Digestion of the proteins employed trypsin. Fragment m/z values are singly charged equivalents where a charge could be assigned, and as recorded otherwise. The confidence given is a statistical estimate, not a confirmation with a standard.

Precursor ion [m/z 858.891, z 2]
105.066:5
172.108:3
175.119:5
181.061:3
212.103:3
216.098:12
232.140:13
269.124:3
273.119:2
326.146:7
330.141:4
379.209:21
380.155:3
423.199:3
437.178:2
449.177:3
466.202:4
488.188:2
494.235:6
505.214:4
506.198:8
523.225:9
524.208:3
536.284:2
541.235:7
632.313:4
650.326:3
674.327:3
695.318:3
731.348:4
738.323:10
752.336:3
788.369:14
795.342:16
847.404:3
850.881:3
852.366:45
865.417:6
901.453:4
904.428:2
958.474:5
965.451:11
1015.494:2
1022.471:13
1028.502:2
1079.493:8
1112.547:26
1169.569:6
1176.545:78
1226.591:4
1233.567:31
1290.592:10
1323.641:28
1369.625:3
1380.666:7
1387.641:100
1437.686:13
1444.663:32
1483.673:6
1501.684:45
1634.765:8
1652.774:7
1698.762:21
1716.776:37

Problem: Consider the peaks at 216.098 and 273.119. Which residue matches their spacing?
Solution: Gap: 57.021 | Match: glycine (G) | Residue mass: 57.021

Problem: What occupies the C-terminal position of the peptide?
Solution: R, arginine.

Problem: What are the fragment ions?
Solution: 175.119 y1 | 232.140 y2 | 379.209 y3 | 494.235 y4 | 738.323 y6 | 795.342 y7 | 852.366 y8 | 965.451 y9 | 1022.471 y10 | 1079.493 y11 | 1176.545 y12 | 1233.567 y13 | 1290.592 y14 | 1387.641 y15 | 1444.663 y16 | 1501.684 y17 | 216.098 b2 | 273.119 b3 | 330.141 b4 | 541.235 b7 | 752.336 b10 | 865.417 b11 | 674.327 y6-CH4SO | 731.348 y7-CH4SO | 788.369 y8-CH4SO | 901.453 y9-CH4SO | 958.474 y10-CH4SO | 1015.494 y11-CH4SO | 1112.547 y12-CH4SO | 1169.569 y13-CH4SO | 1226.591 y14-CH4SO | 1323.641 y15-CH4SO | 1369.625 y15-H2O | 1380.666 y16-CH4SO | 1437.686 y17-CH4SO | 1483.673 y17-H2O | 466.202 b6-H2O | 523.225 b7-H2O | 524.208 b7-NH3 | 847.404 b11-H2O | 904.428 b12-H2O | 1716.776 prec | 212.103 GGP internal | 269.124 GGPG internal | 423.199 PGGPGG internal

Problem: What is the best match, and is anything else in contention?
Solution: SQGGPGGPGGLGGPM(ox)DFGR
Probability correct: 0.99
Could also be: -

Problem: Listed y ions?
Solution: y1, y2, y3, y4, y6, y7, y8, y9, y10, y11, y12, y13, y14, y15, y16 and y17.

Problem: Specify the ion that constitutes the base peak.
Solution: Ion: y15. m/z: 1387.641. Corresponds to the last 15 residues (PGGPGGLGGPMDFGR), charge 1+.

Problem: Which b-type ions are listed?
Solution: b2, b3, b4, b7, b10 and b11.